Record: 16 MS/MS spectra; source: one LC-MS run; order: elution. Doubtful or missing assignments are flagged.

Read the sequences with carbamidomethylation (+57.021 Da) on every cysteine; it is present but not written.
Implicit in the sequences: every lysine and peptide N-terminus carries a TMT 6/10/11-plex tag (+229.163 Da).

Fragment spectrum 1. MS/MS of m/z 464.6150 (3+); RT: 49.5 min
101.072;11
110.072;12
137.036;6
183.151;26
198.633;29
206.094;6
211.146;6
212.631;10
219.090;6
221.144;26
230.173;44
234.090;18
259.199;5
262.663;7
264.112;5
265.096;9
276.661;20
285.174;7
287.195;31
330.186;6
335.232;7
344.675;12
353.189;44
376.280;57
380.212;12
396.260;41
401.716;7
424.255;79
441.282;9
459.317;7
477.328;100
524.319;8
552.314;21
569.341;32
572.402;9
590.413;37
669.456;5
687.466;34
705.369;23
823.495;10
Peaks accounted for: immonium Q at 101.072; immonium H at 110.072; PL-CO internal at 183.151; PL internal at 211.146; b2++ at 212.631; tag ion at 230.173; a1 at 259.199; b3++ at 276.661; b1 at 287.195; y4-H2O++ at 335.232; b4-NH3++ at 344.675; b4++ at 353.189; y1 at 376.280; a2 at 396.260; b5++ at 401.716; b2 at 424.255; y2-H2O at 459.317; y2 at 477.328; a3 at 524.319; b3 at 552.314; y3-H2O at 572.402; y3 at 590.413; y4-H2O at 669.456; y4 at 687.466; b4 at 705.369; y5-NH3 at 823.495
Peptide call: GHQH(+15.99)PLTK
Match probability: 0.90

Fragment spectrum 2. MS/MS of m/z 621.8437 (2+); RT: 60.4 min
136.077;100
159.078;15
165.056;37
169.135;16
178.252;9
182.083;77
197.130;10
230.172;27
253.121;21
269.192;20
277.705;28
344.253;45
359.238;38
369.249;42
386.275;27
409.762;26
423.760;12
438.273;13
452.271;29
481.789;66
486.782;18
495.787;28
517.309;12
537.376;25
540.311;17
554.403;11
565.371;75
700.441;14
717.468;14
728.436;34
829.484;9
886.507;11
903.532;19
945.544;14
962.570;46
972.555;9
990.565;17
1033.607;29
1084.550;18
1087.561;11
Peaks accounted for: immonium Y at 136.077; TG internal at 159.078; PV-CO internal at 169.135; y1 at 182.083; PV internal at 197.130; tag ion at 230.172; y2 at 253.121; b1 at 386.275; b5++ at 423.760; b6++ at 452.271; b7-H2O++ at 486.782; b7++ at 495.787; a3 at 554.403; b3-NH3 at 565.371; b4-NH3 at 728.436; b5-NH3 at 829.484; b6-NH3 at 886.507; b6 at 903.532; a7 at 962.570; b7-H2O at 972.555; b7 at 990.565
Peptide call: RPVYTGSAY
Match probability: 0.99

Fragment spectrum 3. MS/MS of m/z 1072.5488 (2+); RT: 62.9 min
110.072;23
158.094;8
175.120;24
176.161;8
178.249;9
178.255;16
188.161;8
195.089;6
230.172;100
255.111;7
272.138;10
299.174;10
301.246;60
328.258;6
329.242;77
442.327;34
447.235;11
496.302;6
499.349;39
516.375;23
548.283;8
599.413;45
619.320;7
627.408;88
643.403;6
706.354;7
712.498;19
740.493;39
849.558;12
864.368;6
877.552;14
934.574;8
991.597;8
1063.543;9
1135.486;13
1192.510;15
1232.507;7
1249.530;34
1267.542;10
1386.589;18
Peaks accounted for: immonium H at 110.072; y1-NH3 at 158.094; y1 at 175.120; HG internal at 195.089; tag ion at 230.172; y2-NH3 at 272.138; LGQ internal at 299.174; a1 at 301.246; b1 at 329.242; b2 at 442.327; y4 at 447.235; b3 at 499.349; y5 at 548.283; a4 at 599.413; y6 at 619.320; b4 at 627.408; y7 at 706.354; a5 at 712.498; b5 at 740.493; a6 at 849.558; b6 at 877.552; b7 at 934.574; b8 at 991.597; prec-H2O++ at 1063.543; y11-H2O at 1135.486; y12-H2O at 1192.510; y13-H2O at 1249.530; y13 at 1267.542; y14-H2O at 1386.589
Peptide call: VLGQLHGGP(+15.99)SSCSATGTNR
Match probability: 0.70
Not ruled out: anything else, probability 0.30

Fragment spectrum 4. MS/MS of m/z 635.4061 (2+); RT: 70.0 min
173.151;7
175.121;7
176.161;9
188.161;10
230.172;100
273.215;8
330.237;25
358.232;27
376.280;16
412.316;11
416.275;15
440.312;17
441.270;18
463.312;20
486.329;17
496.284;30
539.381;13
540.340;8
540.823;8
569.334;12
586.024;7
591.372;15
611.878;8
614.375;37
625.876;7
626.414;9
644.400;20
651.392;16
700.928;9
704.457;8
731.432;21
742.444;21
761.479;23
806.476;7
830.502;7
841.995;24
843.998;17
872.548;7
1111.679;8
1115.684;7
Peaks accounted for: tag ion at 230.172; y1 at 376.280; a2 at 412.316; y2-NH3 at 416.275; b2 at 440.312; b3 at 539.381; b4 at 626.414; y4 at 644.400; y5 at 731.432; y6 at 830.502
Peptide call: PLVSPNGK
Match probability: 0.98

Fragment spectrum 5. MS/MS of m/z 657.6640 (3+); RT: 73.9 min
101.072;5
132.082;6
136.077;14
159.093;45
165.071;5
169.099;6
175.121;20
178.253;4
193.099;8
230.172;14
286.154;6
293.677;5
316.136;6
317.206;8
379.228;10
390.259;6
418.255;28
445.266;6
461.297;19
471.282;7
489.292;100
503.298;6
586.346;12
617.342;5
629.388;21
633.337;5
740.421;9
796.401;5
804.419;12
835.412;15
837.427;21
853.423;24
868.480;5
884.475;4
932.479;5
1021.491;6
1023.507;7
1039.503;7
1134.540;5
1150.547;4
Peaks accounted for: immonium Q at 101.072; immonium Y at 136.077; immonium W at 159.093; AP internal at 169.099; y1 at 175.121; tag ion at 230.172; y2-NH3 at 286.154; b1 at 317.206; a2 at 390.259; b2 at 418.255; a3 at 461.297; b3-H2O at 471.282; b3 at 489.292; y4 at 503.298; b4 at 586.346; y5 at 617.342; y7 at 837.427; y8 at 1023.507
Peptide call: STAPAM(+31.99)QWGYNSLQR
Match probability: 0.85
Not ruled out: anything else, probability 0.15

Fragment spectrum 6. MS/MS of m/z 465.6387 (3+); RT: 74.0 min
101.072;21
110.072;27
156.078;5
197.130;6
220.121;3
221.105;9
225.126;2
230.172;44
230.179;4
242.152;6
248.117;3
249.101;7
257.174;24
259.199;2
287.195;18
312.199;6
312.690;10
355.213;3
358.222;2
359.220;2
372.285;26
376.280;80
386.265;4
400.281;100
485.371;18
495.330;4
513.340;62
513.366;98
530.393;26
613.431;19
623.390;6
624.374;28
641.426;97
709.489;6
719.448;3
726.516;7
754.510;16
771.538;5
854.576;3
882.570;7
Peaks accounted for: immonium Q at 101.072; immonium H at 110.072; tag ion at 230.172; LQ internal at 242.152; y2++ at 257.174; a1 at 259.199; b1 at 287.195; y3-NH3++ at 312.690; a2 at 372.285; y1 at 376.280; b2 at 400.281; a3 at 485.371; y2-H2O at 495.330; y2 at 513.340; b3 at 513.366; a4 at 613.431; y3-H2O at 623.390; y3-NH3 at 624.374; b4 at 641.426; a5 at 726.516; b5 at 754.510; a6 at 854.576; b6 at 882.570
Peptide call: GLLQLQHK
Match probability: 0.99

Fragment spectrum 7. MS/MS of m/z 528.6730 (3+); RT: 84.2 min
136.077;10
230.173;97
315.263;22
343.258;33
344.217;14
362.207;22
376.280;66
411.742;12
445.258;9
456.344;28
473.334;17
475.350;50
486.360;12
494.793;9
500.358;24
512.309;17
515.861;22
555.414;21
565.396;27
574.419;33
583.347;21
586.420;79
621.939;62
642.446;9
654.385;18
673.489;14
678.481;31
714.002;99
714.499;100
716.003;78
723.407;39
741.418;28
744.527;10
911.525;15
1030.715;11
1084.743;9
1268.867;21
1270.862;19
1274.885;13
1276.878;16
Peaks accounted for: tag ion at 230.173; b1 at 344.217; y1 at 376.280; y2 at 475.350; b3 at 512.309; y3 at 574.419; b4 at 583.347; b5 at 654.385; y4 at 673.489; b6-H2O at 723.407; b6 at 741.418; y5 at 744.527; b8 at 911.525
Peptide call: NPAAASVAVVVK
Match probability: 0.99

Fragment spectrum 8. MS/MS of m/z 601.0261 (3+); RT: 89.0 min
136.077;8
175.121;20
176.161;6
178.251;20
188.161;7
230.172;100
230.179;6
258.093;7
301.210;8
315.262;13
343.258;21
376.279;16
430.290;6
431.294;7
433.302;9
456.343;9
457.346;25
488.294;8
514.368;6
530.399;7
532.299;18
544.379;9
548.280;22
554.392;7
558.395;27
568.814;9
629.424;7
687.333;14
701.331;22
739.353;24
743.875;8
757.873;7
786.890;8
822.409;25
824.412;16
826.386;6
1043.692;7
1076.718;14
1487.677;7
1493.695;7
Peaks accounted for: tag ion at 230.172; y1 at 376.279; y2 at 433.302; y4 at 629.424
Peptide call: HFM(+31.99)TLLAPPVGK
Match probability: 0.35
Not ruled out: anything else, probability 0.65

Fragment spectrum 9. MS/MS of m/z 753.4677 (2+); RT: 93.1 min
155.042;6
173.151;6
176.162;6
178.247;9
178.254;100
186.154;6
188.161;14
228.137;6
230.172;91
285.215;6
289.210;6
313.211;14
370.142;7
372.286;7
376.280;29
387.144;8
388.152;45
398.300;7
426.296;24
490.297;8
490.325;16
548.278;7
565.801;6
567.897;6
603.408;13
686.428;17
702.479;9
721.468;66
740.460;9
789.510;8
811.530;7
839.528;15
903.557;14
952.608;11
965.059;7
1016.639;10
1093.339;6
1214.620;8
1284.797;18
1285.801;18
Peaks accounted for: tag ion at 230.172; y1 at 376.280; b2-CH4SO at 426.296; b2 at 490.297; y2 at 490.325; y3 at 603.408; y4 at 702.479; prec-CH4SO++ at 721.468; b5-CH4SO at 740.460; y5 at 789.510; b6-CH4SO at 839.528; y6 at 903.557; b7-CH4SO at 952.608; y7 at 1016.639
Peptide call: M(+15.99)LINSVLNK
Match probability: 0.99

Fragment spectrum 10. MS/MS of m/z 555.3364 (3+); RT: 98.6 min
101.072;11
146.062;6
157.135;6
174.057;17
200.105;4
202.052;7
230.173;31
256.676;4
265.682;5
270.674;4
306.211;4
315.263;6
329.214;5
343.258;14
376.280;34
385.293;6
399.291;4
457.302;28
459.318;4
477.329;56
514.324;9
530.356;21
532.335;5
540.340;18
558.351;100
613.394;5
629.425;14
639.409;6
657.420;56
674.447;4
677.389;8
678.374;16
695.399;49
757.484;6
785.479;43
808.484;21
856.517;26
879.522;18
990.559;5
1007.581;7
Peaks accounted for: immonium Q at 101.072; QA internal at 200.105; tag ion at 230.173; a1 at 315.263; b1 at 343.258; y1 at 376.280; b2 at 457.302; y2-H2O at 459.318; y2 at 477.329; a3 at 530.356; b3-H2O at 540.340; b3 at 558.351; a4 at 629.425; b4-H2O at 639.409; b4 at 657.420; y3-H2O at 677.389; y3-NH3 at 678.374; y3 at 695.399; a5 at 757.484; b5 at 785.479; y4 at 808.484; b6 at 856.517; y5 at 879.522; y6-NH3 at 990.559; y6 at 1007.581
Peptide call: INTVQALW(+31.99)TK
Match probability: 0.90

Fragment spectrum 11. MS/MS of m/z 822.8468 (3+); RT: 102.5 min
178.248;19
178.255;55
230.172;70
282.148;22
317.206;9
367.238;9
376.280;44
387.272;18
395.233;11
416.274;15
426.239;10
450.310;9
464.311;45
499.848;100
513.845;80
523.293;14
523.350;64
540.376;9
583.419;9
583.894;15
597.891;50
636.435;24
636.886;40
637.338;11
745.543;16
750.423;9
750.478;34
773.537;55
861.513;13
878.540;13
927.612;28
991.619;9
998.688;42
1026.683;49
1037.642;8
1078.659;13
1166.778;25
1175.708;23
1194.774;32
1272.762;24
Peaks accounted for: tag ion at 230.172; PPS internal at 282.148; b1 at 317.206; y1 at 376.280; b3++ at 387.272; PPSL internal at 395.233; b2 at 416.274; PSLQ internal at 426.239; b5++ at 464.311; b6++ at 513.845; PPSLQ internal at 523.293; y2 at 523.350; b8++ at 597.891; y3 at 636.435; y9++ at 636.886; PPSLQN internal at 637.338; a3 at 745.543; y4 at 750.478; b3 at 773.537; y5-NH3 at 861.513; y5 at 878.540; b5 at 927.612; y6 at 991.619; a6 at 998.688; b6 at 1026.683; y7 at 1078.659; a8 at 1166.778; y8 at 1175.708; b8 at 1194.774; y9 at 1272.762
Peptide call: SVKPGVPAPPSLQNIFK
Match probability: 0.99

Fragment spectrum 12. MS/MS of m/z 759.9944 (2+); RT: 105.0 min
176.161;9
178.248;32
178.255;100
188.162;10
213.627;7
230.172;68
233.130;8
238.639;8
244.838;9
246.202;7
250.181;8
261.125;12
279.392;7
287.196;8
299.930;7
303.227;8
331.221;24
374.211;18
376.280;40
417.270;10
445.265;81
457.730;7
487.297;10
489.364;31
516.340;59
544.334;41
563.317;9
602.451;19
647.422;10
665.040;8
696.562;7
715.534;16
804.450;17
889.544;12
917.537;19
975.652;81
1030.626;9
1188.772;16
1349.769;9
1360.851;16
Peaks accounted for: tag ion at 230.172; PY-CO internal at 233.130; PY internal at 261.125; a1 at 303.227; b1 at 331.221; PYL internal at 374.211; y1 at 376.280; a2 at 417.270; b2 at 445.265; PYLL internal at 487.297; y2 at 489.364; a3 at 516.340; b3 at 544.334; y3 at 602.451; y4 at 715.534; b5 at 804.450; a6 at 889.544; b6 at 917.537; y6 at 975.652; b7 at 1030.626; y8 at 1188.772
Peptide call: TNVPYLLLK
Match probability: 0.99

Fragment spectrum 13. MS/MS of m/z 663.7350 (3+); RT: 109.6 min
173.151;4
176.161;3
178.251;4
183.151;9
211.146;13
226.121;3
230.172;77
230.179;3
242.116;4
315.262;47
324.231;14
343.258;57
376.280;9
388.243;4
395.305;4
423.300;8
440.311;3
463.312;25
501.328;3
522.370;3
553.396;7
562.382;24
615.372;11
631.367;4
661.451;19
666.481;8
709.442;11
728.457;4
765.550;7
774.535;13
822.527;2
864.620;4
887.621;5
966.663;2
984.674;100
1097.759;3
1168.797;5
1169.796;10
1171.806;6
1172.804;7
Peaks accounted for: tag ion at 230.172; b2 at 388.243; b3 at 501.328; b4 at 615.372; y12++ at 631.367; y7 at 709.442; b5 at 728.457; y8 at 822.527
Peptide call: SAINIPTP(+15.99)QLPGGIPIR
Match probability: 0.20
Not ruled out: SAINIP(+15.99)TPQLPGGIPIR, probability 0.20; anything else, probability 0.60
The doubt is over which residue is modified.

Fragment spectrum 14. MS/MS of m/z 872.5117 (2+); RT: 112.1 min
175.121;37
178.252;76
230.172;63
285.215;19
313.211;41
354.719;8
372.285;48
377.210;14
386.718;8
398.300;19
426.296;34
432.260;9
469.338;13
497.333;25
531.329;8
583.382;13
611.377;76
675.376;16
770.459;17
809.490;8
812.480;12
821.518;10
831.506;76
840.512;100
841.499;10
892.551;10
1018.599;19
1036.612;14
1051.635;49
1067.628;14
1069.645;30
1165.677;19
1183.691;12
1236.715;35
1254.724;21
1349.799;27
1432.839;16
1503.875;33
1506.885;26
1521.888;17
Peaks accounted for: y1 at 175.121; tag ion at 230.172; b1 at 377.210; b2-CH4SO at 426.296; y4 at 432.260; b3-CH4SO at 497.333; y5 at 531.329; b4-CH4SO at 611.377; b4 at 675.376; prec-CH4SO++ at 840.512; b8-CH4SO at 1036.612; y10-H2O at 1051.635; y10 at 1069.645; y11-H2O at 1165.677; y11 at 1183.691; y12-H2O at 1236.715; y12 at 1254.724; y13-H2O at 1349.799
Peptide call: M(+15.99)IANP(+15.99)LAQLVGTVR
Match probability: 0.40
Not ruled out: anything else, probability 0.60

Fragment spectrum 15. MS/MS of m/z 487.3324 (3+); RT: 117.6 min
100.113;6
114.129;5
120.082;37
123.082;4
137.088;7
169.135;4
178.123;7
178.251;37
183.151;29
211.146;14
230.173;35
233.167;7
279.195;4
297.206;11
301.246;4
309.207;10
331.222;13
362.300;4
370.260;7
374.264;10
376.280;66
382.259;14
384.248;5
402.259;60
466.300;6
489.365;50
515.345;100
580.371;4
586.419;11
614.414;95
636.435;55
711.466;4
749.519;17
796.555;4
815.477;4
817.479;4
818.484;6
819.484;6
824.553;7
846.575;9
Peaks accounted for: immonium F at 120.082; PL-CO internal at 183.151; PL internal at 211.146; tag ion at 230.173; b1 at 331.222; a2 at 374.264; y1 at 376.280; b2-H2O at 384.248; b2 at 402.259; y2 at 489.365; b3 at 515.345; a4 at 586.419; b4 at 614.414; y3 at 636.435; b5 at 711.466; y4 at 749.519; a6 at 796.555; b6 at 824.553; y5 at 846.575
Peptide call: TALVPLFLK
Match probability: 0.99

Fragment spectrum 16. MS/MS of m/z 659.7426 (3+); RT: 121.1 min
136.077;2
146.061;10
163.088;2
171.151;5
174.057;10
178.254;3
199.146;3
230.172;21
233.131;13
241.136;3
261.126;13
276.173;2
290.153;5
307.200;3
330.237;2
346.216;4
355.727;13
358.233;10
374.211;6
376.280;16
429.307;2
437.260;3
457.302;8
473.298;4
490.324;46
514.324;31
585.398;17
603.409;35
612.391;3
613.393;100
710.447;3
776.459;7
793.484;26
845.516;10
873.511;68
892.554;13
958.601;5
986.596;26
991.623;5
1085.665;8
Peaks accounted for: immonium Y at 136.077; VV-CO internal at 171.151; VV internal at 199.146; tag ion at 230.172; PY-CO internal at 233.131; PY internal at 261.126; VW(+3.99) internal at 290.153; a1 at 330.237; b1 at 358.233; PYI internal at 374.211; y1 at 376.280; a2 at 429.307; b2 at 457.302; y2-NH3 at 473.298; y2 at 490.324; b3 at 514.324; y3-H2O at 585.398; y3 at 603.409; b4 at 613.393; b5 at 710.447; y4-NH3 at 776.459; y4 at 793.484; a6 at 845.516; b6 at 873.511; y5 at 892.554; a7 at 958.601; b7 at 986.596; y6 at 991.623; b8 at 1085.665
Peptide call: QVGVPYIVVW(+3.99)LNK
Match probability: 0.90

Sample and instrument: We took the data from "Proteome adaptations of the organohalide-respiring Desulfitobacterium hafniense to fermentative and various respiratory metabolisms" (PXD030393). Organism of origin: Desulfitobacterium hafniense DCB-2. Experimental condition: strain: DCB-2; material: cells; extract: OFF-Gel peptide fraction; fraction: 12. The enzyme used for digestion was trypsin. The peptide ions were fragmented by HCD; the mass spectrometer was Orbitrap Fusion Lumos.